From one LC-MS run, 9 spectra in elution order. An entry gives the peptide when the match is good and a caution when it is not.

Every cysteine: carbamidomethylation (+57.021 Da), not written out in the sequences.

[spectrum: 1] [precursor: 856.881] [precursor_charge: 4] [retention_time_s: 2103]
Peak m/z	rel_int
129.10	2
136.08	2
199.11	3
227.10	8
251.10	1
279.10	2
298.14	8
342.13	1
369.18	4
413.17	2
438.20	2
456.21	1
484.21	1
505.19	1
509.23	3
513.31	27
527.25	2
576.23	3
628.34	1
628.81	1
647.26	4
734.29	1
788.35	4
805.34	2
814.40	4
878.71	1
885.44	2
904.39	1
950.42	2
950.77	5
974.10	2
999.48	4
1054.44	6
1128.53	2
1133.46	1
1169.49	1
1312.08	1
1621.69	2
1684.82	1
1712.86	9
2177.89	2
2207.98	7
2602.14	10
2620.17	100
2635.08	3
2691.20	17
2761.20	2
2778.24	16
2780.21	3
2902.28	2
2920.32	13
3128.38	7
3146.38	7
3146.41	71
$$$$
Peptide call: no confident match

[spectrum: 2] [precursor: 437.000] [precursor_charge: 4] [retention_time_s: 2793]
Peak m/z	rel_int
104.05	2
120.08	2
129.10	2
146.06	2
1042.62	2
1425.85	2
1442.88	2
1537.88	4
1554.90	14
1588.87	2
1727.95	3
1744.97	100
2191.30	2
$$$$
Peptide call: (+42.01)-MERQVLRLRQAFR [0.45] or other [0.55]
Peaks accounted for: 104.05 M immonium; 120.08 F immonium; 146.06 a1; 1042.62 y8-NH3; 1425.85 y11-NH3; 1442.88 y11; 1554.90 y12-NH3; 1744.97 precursor

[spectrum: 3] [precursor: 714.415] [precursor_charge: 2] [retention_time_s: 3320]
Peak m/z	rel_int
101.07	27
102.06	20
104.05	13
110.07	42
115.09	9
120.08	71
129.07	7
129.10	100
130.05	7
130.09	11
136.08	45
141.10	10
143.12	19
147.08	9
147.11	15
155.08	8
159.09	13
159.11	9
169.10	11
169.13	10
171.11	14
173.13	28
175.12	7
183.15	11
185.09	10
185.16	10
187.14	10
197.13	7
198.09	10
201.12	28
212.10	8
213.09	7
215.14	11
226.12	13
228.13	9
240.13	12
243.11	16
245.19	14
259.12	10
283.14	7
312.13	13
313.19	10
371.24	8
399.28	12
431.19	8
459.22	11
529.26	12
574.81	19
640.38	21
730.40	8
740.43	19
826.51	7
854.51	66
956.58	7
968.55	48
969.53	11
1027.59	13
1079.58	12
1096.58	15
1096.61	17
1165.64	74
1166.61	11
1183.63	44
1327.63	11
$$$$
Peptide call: unknown

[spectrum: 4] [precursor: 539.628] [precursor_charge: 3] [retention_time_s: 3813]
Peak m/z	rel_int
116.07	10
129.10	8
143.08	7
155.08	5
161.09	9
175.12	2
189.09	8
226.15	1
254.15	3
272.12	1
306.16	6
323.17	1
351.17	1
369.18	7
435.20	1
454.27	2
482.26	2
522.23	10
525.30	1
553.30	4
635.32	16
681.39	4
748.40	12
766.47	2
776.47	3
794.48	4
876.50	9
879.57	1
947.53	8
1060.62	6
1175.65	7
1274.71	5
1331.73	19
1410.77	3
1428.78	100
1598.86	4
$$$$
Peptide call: no peptide assigned

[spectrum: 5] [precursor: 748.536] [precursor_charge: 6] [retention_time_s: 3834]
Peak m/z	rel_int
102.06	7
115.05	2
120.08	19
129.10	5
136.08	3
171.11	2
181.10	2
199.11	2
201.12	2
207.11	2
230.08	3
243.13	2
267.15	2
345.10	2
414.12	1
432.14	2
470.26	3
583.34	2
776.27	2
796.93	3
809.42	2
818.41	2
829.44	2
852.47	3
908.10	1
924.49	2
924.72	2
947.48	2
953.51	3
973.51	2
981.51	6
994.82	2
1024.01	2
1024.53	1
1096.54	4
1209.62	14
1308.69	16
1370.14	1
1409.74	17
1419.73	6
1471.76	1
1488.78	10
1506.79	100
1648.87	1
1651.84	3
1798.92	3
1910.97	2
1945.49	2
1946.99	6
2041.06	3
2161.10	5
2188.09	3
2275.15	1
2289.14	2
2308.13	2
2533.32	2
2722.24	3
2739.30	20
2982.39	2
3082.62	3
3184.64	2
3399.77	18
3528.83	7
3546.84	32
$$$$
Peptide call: ITFVFETLCSADCVLYFMVDINRK(+42.01)STNVVESWGGTKEK [0.25] or ITFVFETLCSADCVLYFMVDINRKSTNVVESWGGTK(+42.01)EK [0.20] or ITFVFETLCSADCVLYFMVDINRKSTNVVESWGGTKEK(+42.01) [0.10] or (+42.01)-ITFVFETLCSADCVLYFMVDINRKSTNVVESWGGTKEK [0.05] or other [0.40]
Too few site-determining ions to place the modification firmly.
Peaks accounted for, assuming the first: 102.06 E immonium; 120.08 F immonium; 129.10 y1-H2O; 136.08 Y immonium; 924.49 y16^2; 981.51 y17^2; 1471.76 y25^2; 2289.14 y20

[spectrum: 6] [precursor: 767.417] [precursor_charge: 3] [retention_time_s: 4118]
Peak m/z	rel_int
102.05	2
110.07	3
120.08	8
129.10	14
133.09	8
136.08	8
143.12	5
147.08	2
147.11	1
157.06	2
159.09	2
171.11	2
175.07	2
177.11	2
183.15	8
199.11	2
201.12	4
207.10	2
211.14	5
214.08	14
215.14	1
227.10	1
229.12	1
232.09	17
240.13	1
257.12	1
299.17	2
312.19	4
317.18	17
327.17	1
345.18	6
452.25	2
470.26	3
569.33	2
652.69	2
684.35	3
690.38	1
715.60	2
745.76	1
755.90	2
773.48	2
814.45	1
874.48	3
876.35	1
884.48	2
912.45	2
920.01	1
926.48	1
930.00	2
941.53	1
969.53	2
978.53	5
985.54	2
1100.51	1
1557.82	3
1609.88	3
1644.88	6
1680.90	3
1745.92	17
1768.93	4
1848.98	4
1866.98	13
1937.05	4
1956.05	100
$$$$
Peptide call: SSGLLASPVLDSPKQYQNILK(+42.01) [0.30] or SSGLLASPVLDSPK(+42.01)QYQNILK [0.20] or other [0.50]
Too few site-determining ions to place the modification firmly.
Peaks accounted for, assuming the first: 136.08 Y immonium; 143.12 K(ac) immonium; 147.08 a2; 157.06 b2-H2O; 171.11 y1-H2O; 175.07 b2; 201.12 internal-LD-CO; 214.08 b3-H2O; 229.12 internal-LD; 232.09 b3; 317.18 a4; 327.17 b4-H2O; 345.18 b4; 969.53 y17-H2O^2; 978.53 y17^2; 1956.05 y17

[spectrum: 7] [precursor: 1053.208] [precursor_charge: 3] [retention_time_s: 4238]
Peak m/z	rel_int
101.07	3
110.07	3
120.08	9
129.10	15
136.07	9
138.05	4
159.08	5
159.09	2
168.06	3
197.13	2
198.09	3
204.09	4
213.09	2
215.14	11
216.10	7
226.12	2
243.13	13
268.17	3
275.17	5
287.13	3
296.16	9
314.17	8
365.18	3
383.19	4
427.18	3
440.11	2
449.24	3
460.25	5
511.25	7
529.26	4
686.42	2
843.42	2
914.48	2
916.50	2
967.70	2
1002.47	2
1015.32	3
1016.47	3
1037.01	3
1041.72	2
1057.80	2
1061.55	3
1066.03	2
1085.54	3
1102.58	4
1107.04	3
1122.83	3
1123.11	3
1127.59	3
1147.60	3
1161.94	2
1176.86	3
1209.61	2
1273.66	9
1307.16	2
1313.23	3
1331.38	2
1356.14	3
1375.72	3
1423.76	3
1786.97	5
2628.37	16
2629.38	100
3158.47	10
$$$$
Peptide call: no reliable match

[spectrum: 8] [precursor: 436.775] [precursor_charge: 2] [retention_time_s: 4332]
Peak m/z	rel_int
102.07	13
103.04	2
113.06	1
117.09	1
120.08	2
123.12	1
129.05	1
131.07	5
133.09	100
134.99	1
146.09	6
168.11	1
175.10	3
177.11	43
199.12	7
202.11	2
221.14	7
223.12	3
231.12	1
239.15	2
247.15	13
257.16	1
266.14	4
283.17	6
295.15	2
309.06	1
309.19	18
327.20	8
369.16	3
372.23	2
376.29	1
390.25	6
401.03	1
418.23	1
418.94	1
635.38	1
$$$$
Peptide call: unknown

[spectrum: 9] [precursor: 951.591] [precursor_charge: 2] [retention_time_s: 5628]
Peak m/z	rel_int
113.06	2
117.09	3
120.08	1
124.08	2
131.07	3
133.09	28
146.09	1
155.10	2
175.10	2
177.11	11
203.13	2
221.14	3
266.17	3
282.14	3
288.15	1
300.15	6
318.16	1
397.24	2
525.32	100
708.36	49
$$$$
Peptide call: unknown

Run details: The sample under study is from Mus musculus. Peptidomics of mouse enteroendocrine cells (FACS-purified NeuroD1/YFP-positive cells), gastrointestinal tissue and primary intestinal culture supernatants to identify novel gut-derived peptides. Designs include regional comparison along the gut, basal versus forskolin/IBMX/glucose-stimulated secretion, and lean versus high fat diet-fed mice. Selected candidate peptides were then tested in vivo for effects on glucose tolerance. The proteins underwent trypsin digestion. Acquisition instrument: Q Exactive.